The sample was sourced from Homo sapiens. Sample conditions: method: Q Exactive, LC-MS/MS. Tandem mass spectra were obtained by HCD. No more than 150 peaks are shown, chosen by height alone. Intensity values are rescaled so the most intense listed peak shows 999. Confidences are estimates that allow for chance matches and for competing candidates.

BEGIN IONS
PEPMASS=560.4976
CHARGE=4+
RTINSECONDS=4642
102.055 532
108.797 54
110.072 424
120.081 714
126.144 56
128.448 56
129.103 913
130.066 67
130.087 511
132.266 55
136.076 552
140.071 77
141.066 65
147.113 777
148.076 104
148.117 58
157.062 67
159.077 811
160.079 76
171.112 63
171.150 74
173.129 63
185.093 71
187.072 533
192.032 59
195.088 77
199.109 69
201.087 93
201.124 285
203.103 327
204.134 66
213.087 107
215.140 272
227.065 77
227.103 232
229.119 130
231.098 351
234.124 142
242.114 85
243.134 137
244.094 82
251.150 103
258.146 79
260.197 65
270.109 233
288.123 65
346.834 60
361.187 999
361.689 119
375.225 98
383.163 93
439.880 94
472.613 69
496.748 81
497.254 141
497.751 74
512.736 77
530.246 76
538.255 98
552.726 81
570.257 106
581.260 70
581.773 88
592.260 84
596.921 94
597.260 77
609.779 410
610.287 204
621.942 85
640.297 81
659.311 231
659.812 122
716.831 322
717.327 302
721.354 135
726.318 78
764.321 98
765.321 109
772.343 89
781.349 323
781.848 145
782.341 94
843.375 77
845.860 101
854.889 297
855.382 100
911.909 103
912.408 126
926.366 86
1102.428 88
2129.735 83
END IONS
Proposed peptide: DATENFEDVGHSTDAREMSK
Match probability: 99%
Could also be: none found
Mods: none
Formula: C90H139N27O38S
Mass error: +5.3 ppm
Cleavages seen: 12 of 19
Protein match: Cytochrome b5 (CYB5A, P00167)
Protein positions: 58-77
Residues whose order the peaks leave open: D1-A2, S12-D14, A15-S19
Peak annotations: imm(E) 102.055, imm(H) 110.072, imm(F) 120.081, y1-H2O 129.103, y1-NH3 130.087, y1 147.113, y1 isotope 148.117, a2 159.077, a2 isotope 160.079, b2 187.072, internal GH 195.088, internal TE-CO 203.103, internal TE-H2O 213.087, internal TE 231.098, internal EN 244.094, b3-H2O 270.109, b3 288.123, y6²⁺ 361.187, y6²⁺ isotope 361.689, y12³⁺ 439.880, y9²⁺ 512.736, y15³⁺ 570.257, y10²⁺ 581.260, y11²⁺ 609.779, y12²⁺ 659.311, y12²⁺ isotope 659.812, y13²⁺ 716.831, y13²⁺ isotope 717.327, y6 721.354, y14-H2O²⁺ 772.343, y14²⁺ 781.349, y14²⁺ isotope 781.848, y15²⁺ 854.889, y16²⁺ 911.909, y16²⁺ isotope 912.408